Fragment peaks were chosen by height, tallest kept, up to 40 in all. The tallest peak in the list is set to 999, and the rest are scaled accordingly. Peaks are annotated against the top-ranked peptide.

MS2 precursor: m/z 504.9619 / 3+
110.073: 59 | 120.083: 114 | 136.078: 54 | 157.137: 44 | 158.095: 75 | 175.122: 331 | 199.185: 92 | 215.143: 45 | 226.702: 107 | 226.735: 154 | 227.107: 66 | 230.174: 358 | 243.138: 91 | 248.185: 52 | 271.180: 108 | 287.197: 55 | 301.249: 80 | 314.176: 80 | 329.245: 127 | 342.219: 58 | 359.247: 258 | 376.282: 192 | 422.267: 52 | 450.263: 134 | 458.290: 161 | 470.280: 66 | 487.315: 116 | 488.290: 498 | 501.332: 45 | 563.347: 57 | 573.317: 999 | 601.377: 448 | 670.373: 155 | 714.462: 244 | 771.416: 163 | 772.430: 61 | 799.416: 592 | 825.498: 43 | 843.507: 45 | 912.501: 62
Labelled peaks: y1 +R (175.122), y3 +AI (359.247), y4 +E (488.290), y5 +L (601.377), y6 +L (714.462), y7 +E (843.507), b1 +[TMT6plex]-V (329.245), b2 +E (458.290), b3 +D (573.317), b4 +P (670.373), b5 +E (799.416), b6 +L (912.501), y1-NH3 (158.095), y2-NH3 (271.180), y3-NH3 (342.219), y4-H2O (470.280), y7-H2O (825.498), a1 (301.249), a5 (771.416), internal EL-CO (215.143), internal PE (227.107), internal EL (243.138), internal LEA (314.176), intact tag (230.174), a5 13C (772.430)
Best hit: [TMT6plex]-VEDPELLEAIR 99%
Elemental formula: C64[13C]4H114N15[15N]O22
Calculated monoisotopic mass: 1511.8398 Da
Mass error: +15.9 ppm
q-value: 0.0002
Neutral mass: 1511.864 Da
Residues the ladder does not order: A9-I10

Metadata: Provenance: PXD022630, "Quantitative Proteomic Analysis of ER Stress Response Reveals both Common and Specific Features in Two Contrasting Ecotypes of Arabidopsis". Organism(s): Arabidopsis thaliana. The study compares the proteome response to endoplasmic reticulum stress, induced by tunicamycin, in seedlings of two Arabidopsis ecotypes (Col and Ler) differing in stress sensitivity, with a bzip28 bzip60 double mutant in the Col background as a further control. Untreated and treated seedlings were analysed in three biological replicates using TMT isobaric labelling, so each run holds a mix of conditions. Conditions of this sample: material: whole seedlings. Peptides were produced with trypsin as the protease. Which instrument and fragmentation? Q Exactive and HCD.